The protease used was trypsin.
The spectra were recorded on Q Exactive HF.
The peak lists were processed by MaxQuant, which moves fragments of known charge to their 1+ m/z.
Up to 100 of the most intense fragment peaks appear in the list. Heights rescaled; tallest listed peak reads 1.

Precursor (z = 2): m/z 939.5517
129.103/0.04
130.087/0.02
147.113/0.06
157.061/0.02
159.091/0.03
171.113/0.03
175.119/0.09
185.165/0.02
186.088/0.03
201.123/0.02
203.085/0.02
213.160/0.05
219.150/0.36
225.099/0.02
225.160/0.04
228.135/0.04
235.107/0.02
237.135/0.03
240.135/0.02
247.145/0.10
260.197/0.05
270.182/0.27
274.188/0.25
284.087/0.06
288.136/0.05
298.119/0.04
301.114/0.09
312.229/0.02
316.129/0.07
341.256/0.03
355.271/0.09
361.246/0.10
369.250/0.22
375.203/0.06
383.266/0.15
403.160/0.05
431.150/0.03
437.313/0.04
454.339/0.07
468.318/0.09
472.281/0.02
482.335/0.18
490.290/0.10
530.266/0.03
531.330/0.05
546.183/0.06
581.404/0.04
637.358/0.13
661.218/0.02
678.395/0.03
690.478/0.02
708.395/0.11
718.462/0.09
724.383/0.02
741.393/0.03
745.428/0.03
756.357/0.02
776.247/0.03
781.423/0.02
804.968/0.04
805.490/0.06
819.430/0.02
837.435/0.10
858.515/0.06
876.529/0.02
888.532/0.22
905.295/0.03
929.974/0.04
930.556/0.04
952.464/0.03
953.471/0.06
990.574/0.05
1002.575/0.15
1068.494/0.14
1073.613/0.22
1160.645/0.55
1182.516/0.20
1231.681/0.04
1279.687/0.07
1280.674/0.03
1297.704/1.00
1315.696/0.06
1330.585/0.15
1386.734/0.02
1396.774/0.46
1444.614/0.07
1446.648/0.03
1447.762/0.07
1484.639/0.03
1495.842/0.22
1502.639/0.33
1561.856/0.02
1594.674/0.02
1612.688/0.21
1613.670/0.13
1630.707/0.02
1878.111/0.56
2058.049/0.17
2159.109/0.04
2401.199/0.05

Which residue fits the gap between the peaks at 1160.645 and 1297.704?
The gap comes to 137.059. The residue that fits is histidine (H), residue mass 137.059.

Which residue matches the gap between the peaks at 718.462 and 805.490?
The interval measures 87.028 and matches serine (S), residue mass 87.032.

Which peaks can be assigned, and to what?
175.119 y1 +R, 531.330 y5, 678.395 y6 +F, 888.532 y8 +PL, 1002.575 y9 +N, 1073.613 y10 +A, 1160.645 y11 +S, 1297.704 y12 +H, 1396.774 y13 +V, 1495.842 y14 +V, 804.968 y15^2 +I, 171.113 b2 +IG, 270.182 b3 +V, 383.266 b4 +I, 482.335 b5 +V, 581.404 b6 +V, 718.462 b7 +H, 805.490 b8 +S, 876.529 b9 +A, 990.574 b10 +N, 745.428 b15^2, 1279.687 y12-H2O, 1280.674 y12-NH3, 858.515 b9-H2O, 355.271 a4, 454.339 a5, 930.556 precursor-H2O^2, 1878.111 precursor, 185.165 int(VI-CO), 186.088 int(AN), 213.160 int(VI), 225.099 int(HS), 237.135 int(VH), 312.229 int(VIV), 369.250 int(GVIV)

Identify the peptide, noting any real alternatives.
IGVIVVHSANPLFAATIR
P(correct): 99%
Alternatives: n/a

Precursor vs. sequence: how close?
Calculated m/z: 939.5516; error: +0.1 ppm.

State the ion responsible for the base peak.
At m/z 1297.704 the ion is y12, which denotes the last 12 residues (HSANPLFAATIR), charge 1+.

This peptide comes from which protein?
Thermophilic serine proteinase (SRIMR7_31970, A0ABY3Z8Z8), residues 85 to 102.